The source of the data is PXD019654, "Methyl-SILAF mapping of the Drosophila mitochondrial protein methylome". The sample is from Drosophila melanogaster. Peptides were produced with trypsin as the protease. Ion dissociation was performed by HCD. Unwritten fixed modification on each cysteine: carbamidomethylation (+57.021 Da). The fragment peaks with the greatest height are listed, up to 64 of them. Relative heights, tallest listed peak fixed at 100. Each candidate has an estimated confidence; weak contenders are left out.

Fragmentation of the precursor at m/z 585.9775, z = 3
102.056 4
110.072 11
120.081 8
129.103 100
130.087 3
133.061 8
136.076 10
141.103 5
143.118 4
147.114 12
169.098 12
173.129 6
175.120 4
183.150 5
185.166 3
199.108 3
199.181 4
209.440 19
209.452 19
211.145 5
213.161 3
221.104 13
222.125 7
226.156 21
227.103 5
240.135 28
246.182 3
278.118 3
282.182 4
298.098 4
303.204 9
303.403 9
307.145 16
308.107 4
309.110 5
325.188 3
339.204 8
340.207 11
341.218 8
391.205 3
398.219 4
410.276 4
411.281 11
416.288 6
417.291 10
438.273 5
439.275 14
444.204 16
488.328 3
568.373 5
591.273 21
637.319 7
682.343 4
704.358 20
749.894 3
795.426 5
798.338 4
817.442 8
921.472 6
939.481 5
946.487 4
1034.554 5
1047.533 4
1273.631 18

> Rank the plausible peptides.
  EKPKPETEIIFHCK (0.99)

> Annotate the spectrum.
y1-H2O+ 129.103; b2-H2O+ 240.135; y4+ 591.273; y5+ 704.358; y10+ 1273.631; y3+ 444.204; y2+ 307.145; y1+ 147.114; b3-H2O++ 169.098; imm H 110.072; imm F 120.081; y6+ 817.442; y10++ 637.319; b8-H2O+ 921.472; b9-H2O+ 1034.554; b8+ 939.481; y7+ 946.487; internal PKPETE 682.343; a1+ 102.056; y8+ 1047.533; internal IFH 398.219; y12++ 749.894; y1-NH3+ 130.087

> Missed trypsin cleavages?
No.